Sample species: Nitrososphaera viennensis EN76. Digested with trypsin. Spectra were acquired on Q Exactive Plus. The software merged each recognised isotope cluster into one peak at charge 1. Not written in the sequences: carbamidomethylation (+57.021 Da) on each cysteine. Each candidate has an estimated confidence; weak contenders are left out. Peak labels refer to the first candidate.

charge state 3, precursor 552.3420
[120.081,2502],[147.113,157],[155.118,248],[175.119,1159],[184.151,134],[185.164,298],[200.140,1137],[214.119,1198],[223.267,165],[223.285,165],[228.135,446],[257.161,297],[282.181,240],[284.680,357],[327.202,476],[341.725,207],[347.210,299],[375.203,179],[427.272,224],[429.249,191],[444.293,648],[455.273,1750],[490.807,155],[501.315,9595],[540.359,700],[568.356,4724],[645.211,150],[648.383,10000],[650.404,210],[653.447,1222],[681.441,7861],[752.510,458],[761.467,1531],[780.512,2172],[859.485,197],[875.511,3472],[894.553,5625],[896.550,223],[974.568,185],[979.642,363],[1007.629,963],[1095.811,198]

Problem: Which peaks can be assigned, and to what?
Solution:
m/z 175.119: y1
m/z 444.293: y4
m/z 501.315: y5
m/z 648.383: y6
m/z 761.467: y7
m/z 875.511: y8
m/z 455.273: b4
m/z 568.356: b5
m/z 284.680: b5(2+)
m/z 681.441: b6
m/z 780.512: b7
m/z 894.553: b8
m/z 1007.629: b9
m/z 257.161: y2-NH3
m/z 120.081: b2-NH3(2+)
m/z 540.359: a5
m/z 653.447: a6
m/z 752.510: a7
m/z 979.642: a9
m/z 200.140: int VQ-CO
m/z 214.119: int VN
m/z 228.135: int VQ
m/z 327.202: int LVN
m/z 375.203: int NLF

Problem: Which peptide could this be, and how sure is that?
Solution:
  RVQAILVNLFGGIVR (firm, 99%)

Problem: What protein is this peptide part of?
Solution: Succinyl-CoA ligase (ADP-forming) beta subunit (sucC, A0A060HDX2), residues 298 to 312.

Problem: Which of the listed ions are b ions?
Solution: b4, b5, b6, b7, b8 and b9.

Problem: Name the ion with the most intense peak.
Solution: For m/z 648.383, the assignment is y6: the last 6 residues (FGGIVR), charge 1+.

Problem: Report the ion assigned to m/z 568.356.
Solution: The ion at m/z 568.356 is b5, corresponding to the first 5 residues (RVQAI), charge 1+.